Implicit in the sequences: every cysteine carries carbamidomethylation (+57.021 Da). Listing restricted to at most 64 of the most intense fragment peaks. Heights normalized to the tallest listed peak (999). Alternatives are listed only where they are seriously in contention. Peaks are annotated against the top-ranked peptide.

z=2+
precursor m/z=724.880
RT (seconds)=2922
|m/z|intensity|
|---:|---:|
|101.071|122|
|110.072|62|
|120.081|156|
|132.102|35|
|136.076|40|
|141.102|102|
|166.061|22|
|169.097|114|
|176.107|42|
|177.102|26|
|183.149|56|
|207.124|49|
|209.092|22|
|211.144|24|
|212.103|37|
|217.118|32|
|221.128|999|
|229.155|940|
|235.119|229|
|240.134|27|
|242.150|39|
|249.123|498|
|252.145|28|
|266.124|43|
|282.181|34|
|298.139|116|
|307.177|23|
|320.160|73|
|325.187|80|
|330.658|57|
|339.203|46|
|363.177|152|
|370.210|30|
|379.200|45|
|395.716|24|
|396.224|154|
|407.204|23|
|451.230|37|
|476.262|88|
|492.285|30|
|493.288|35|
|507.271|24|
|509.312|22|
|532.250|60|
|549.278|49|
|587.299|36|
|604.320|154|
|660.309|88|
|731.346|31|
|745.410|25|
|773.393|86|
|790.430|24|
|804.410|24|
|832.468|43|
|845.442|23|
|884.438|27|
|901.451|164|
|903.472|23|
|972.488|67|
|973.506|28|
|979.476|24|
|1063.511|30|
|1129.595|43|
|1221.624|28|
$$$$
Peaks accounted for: 101.07 = immonium Q, 110.07 = immonium H, 120.08 = immonium F, 132.10 = y1, 141.10 = AP-CO internal, 169.10 = AP internal, 207.12 = PH-CO internal, 211.14 = y2-H2O, 221.13 = a2, 229.16 = y2, 235.12 = PH internal, 240.13 = APA internal, 242.15 = QL internal, 249.12 = b2, 266.12 = HQ internal, 298.14 = PAE internal, 320.16 = b3, 339.20 = y3-H2O, 363.18 = PHQ internal, 370.21 = QLQ internal, 476.26 = PHQL internal, 507.27 = HQLQ internal, 532.25 = PAEPH internal, 604.32 = PHQLQ internal, 660.31 = PAEPHQ internal, 832.47 = y7, 1129.60 = y10
Top candidate: TFAPAEPHQLQPL - 0.99
PTMs: none
Calculated monoisotopic mass: 1447.7460 Da
Explained intensity: 74%
Bond coverage: 5 of 12
From protein: Purine nucleoside phosphorylase (Synpcc7942_0346, Q31RE1)
Location: 35-47
Specificity: one end was not made by the enzyme

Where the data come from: Sample from Synechococcus elongatus PCC 7942 = FACHB-805. Experimental condition: strain: PCC 7942; material: isolated thylakoid membranes; genotype: wild type; medium: BG11; treatment: growth light (40 µmol photons m-2 s-1); time: 14 days. Protein cleavage by trypsin. Instrument | Q Exactive.